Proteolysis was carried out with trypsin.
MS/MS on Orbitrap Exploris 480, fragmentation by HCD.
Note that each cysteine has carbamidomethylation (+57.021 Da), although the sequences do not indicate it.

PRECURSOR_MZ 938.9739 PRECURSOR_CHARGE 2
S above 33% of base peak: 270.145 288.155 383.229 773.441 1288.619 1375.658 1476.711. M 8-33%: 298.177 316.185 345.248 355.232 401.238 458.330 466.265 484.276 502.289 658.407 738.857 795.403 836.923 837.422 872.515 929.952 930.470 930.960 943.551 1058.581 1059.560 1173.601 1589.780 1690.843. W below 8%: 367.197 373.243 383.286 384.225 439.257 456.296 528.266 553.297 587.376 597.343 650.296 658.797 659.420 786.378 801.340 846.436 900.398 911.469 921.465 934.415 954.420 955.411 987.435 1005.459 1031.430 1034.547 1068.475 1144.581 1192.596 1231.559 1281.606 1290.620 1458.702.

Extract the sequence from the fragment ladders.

The precursor appears at m/z 938.9739 with charge 2+; its neutral mass is 1875.933 Da.

y ions in order from the C-terminus, measured from water plus a proton (19.018):
y(n) 345.248: +326.230 = residues left unassigned
y(n) 458.330: +113.082 = L/I
y(n) 587.376: +129.046 = E
y(n) 658.407: +71.031 = A
y(n) 773.441: +115.034 = D
y(n) 872.515: +99.074 = V
y(n) 943.551: +71.036 = A
y(n) 1058.581: +115.030 = D
y(n) 1173.601: +115.020 = D
y(n) 1288.619: +115.018 = D
y(n) 1375.658: +87.039 = S
y(n) 1476.711: +101.053 = T
y(n) 1589.780: +113.069 = L/I
y(n) 1690.843: +101.063 = T
The gap from the last y ion to the whole peptide (MH+) is 186.10, which corresponds to a gap that may be W, or S + V (this step gives no order)

For the b series, read from the N-terminus and start from a proton (1.007):
b(n) 288.155: +287.148 = a gap that may be M + R (this step gives no order)
b(n) 401.238: +113.083 = L/I
b(n) 502.289: +101.051 = T
b(n) 934.415: +432.126 = residues left unassigned

That gives <186.10>TLTSDDDAVDAEL<326.230>; these steps do not settle the rest. I and L are not distinguished.

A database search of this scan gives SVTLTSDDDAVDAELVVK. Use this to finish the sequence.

186.10: SV, 186.100 by calculation
326.230: VVK, 326.232 by calculation
The peptide's calculated mass is 1875.931 Da.

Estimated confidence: 0.99
Peaks accounted for: 270.145: b3-H2O; 288.155: b3; 298.177: int. TLT-H2O; 316.185: int. TLT; 345.248: y3; 373.243: a4; 383.229: b4-H2O; 401.238: b4; 458.330: y4; 484.276: b5-H2O; 502.289: b5; 587.376: y5; 658.407: y6; 738.857: y14++; 773.441: y7; 786.378: y15-H2O++; 795.403: y15++; 836.923: y16-H2O++; 837.422: y16-NH3++; 872.515: y8; 929.952: precursor-H2O++; 930.470: precursor-NH3++; 934.415: b9; 943.551: y9; 987.435: b10-H2O; 1058.581: y10; 1173.601: y11; 1288.619: y12; 1375.658: y13; 1458.702: y14-H2O; 1476.711: y14; 1589.780: y15; 1690.843: y16